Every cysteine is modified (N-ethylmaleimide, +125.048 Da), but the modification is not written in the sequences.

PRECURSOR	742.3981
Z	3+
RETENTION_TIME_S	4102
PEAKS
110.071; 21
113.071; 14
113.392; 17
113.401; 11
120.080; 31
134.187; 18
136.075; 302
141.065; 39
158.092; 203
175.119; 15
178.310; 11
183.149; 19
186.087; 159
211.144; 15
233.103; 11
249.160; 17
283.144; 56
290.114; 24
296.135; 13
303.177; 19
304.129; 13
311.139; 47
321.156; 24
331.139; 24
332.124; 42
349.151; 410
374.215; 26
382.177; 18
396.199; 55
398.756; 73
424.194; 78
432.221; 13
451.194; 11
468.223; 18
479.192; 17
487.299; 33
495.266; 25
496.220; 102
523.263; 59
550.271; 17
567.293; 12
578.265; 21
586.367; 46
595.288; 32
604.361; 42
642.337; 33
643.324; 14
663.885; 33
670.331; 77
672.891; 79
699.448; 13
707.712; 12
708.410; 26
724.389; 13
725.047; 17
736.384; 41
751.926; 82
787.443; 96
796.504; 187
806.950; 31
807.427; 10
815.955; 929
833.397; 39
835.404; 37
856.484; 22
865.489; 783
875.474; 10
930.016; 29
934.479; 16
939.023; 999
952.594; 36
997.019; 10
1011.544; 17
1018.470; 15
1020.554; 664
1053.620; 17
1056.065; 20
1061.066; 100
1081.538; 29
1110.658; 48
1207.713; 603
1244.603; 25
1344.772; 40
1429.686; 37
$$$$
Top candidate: NAYFVGASAHPGTGVPIVLAGAR - 0.99
Mods: none
Calculated mass: 2224.1753 Da
Error: -1.3 ppm
Share of listed intensity explained: 88%
Backbone bonds with an ion: 19 of 22
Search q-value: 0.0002
Interpreted peaks: 175.119 is y1, 303.177 is y3, 374.215 is y4, 487.299 is y5, 586.367 is y6, 699.448 is y7, 796.504 is y8, 398.756 is y8++, 952.594 is y10, 1110.658 is y12, 1207.713 is y13, 604.361 is y13++, 1344.772 is y14, 672.891 is y14++, 708.410 is y15++, 751.926 is y16++, 787.443 is y17++, 815.955 is y18++, 865.489 is y19++, 939.023 is y20++, 1020.554 is y21++, 1056.065 is y22++, 186.087 is b2, 349.151 is b3, 496.220 is b4, 595.288 is b5, 1018.470 is b10, 1429.686 is b15, 663.885 is y14-H2O++, 806.950 is y18-H2O++, 856.484 is y19-H2O++, 930.016 is y20-H2O++, 1011.544 is y21-H2O++, 331.139 is b3-H2O, 332.124 is b3-NH3, 479.192 is b4-NH3, 578.265 is b5-NH3, 158.092 is a2, 321.156 is a3, 468.223 is a4, 567.293 is a5, 183.149 is internal PI-CO, 211.144 is internal PI, 283.144 is internal YF-CO, 296.135 is internal SAH, 311.139 is internal YF, 382.177 is internal AYF, 110.071 is immonium H, 120.080 is immonium F, 136.075 is immonium Y

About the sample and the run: The study's record names Yarrowia lipolytica and Rhodotorula toruloides. The sample: strain: IFO0880; material: cells; method: label-free data-dependent acquisition, Orbitrap Fusion Lumos. The sample was digested using trypsin. Tandem mass spectra were obtained by HCD.